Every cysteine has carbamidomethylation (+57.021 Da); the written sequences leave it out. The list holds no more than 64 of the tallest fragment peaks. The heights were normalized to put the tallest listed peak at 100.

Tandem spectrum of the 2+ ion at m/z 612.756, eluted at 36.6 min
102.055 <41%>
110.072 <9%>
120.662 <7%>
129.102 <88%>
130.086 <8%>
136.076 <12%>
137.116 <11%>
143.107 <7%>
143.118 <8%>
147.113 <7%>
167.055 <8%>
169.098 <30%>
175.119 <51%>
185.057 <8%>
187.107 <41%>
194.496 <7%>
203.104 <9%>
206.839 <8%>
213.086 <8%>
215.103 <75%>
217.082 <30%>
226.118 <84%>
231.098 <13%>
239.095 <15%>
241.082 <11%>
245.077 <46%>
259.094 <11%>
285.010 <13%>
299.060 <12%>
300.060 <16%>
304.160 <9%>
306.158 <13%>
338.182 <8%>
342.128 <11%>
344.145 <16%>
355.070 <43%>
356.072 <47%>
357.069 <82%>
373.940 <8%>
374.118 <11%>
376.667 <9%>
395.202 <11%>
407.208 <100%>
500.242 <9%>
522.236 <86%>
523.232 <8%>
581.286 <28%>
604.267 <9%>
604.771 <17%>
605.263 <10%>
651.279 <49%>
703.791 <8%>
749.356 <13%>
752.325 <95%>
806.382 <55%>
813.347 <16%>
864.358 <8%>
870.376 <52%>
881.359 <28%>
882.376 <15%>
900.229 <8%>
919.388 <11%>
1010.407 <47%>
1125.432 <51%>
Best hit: VDEETEN[Deamidated]TMR
Confidence: 99%
Lower-ranked matches: none in contention
PTMs: deamidation on N7
Protein: Collagen alpha-1(XII) chain (COL12A1, Q99715)
Location: 1004-1013
Taxon: Homo sapiens
Fragment assignments: 407.21 -> y3 | 752.33 -> y6 | 522.24 -> y4 | 215.10 -> b2 | 1125.43 -> y9 | 175.12 -> y1 | 651.28 -> y5 | 1010.41 -> y8 | 102.06 -> imm. E | 187.11 -> a2 | 881.36 -> y7 | 344.15 -> b3 | 306.16 -> y2 | 374.12 -> internal-DEE | 376.67 -> y6(2+)

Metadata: The sample was obtained from Homo sapiens. Experimental condition: material: prostate tissue, formalin-fixed paraffin-embedded; method: Super-SILAC spike-in standard, SAX fractionation, Q Exactive; extract: whole cell protein extract, FASP digest. Proteins were cut into peptides with trypsin. MS/MS fragmentation: HCD.